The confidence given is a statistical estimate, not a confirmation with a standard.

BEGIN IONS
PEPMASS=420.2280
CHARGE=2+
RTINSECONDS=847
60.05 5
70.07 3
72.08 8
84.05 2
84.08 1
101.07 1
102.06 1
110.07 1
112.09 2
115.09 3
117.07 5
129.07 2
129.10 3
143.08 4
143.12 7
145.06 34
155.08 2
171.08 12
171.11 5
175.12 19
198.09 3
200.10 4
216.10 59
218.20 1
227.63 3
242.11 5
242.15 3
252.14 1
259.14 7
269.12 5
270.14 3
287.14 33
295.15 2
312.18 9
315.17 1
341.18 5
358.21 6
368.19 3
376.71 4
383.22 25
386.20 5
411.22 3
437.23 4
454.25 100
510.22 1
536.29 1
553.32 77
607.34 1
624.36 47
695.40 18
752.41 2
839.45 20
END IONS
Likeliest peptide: SGAAVAAHR (confidence 99%)
Formula: C34H58N14O11
Monoisotopic mass: 838.4409 Da
Intensity explained: 93%
Bonds covered: 8 of 8
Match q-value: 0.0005
From protein: E3 ubiquitin-protein ligase RNF115 (RNF115, Q9Y4L5)
Residues: 11-19
Protein's organism: Homo sapiens
Peak assignments: 60.05 [a1]; 72.08 [Imm-V]; 101.07 [int GA-CO]; 110.07 [Imm-H]; 112.09 [Imm-R-NH3]; 115.09 [int AA-CO]; 117.07 [a2]; 129.07 [int GA]; 143.08 [int AA]; 143.12 [int AV-CO]; 145.06 [b2]; 171.11 [int AV]; 175.12 [y1]; 198.09 [b3-H2O]; 200.10 [int GAA]; 216.10 [b3]; 227.63 [y4²⁺]; 242.15 [int AAV]; 259.14 [a4]; 269.12 [b4-H2O]; 287.14 [b4]; 295.15 [y2-NH3]; 312.18 [y2]; 358.21 [a5]; 368.19 [b5-H2O]; 376.71 [y8²⁺]; 383.22 [y3]; 386.20 [b5]; 411.22 [precursor-H2O²⁺]; 437.23 [y4-NH3]; 454.25 [y4]; 536.29 [y5-NH3]; 553.32 [y5]; 607.34 [y6-NH3]; 624.36 [y6]; 695.40 [y7]; 752.41 [y8]; 839.45 [precursor]

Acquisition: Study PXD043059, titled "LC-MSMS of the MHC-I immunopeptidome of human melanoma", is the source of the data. Sample origin: Homo sapiens. Sample details: extract: MHC class I immunoprecipitated peptides. The spectra come from peptides that were not subjected to protease digestion. These spectra were measured on orbitrap.